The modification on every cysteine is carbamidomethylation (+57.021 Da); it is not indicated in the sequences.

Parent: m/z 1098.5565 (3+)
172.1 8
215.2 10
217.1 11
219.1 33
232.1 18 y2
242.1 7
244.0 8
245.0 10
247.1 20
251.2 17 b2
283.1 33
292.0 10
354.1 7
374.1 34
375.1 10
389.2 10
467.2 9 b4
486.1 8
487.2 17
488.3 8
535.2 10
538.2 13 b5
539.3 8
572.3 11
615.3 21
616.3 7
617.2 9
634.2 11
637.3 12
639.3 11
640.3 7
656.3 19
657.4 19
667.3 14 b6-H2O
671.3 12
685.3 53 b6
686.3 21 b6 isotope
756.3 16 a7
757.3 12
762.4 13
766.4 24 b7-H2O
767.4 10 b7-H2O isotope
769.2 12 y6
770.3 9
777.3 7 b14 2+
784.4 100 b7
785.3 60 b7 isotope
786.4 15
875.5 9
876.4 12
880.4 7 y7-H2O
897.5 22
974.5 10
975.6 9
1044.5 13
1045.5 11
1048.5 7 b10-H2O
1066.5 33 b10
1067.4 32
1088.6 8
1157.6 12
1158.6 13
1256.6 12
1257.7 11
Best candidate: LHTDAFVPGQPFELQFLVLENEYQVFVN
Confidence in the match: good, 90%
Chemical formula: C156H225N35O44 | Error: +1.0 ppm | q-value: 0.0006 | Precursor neutral mass: 3292.648 Da | Termini: one end was not made by the enzyme | Stretches of unproven order: L1-H2, T3-D4, P8-Q10, P11-L14, Q15-E22, Y23-F26, V27-N28

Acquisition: The digesting enzyme was trypsin. How were the ions fragmented? By HCD. The fragment scans are low resolution (about ±0.5 m/z).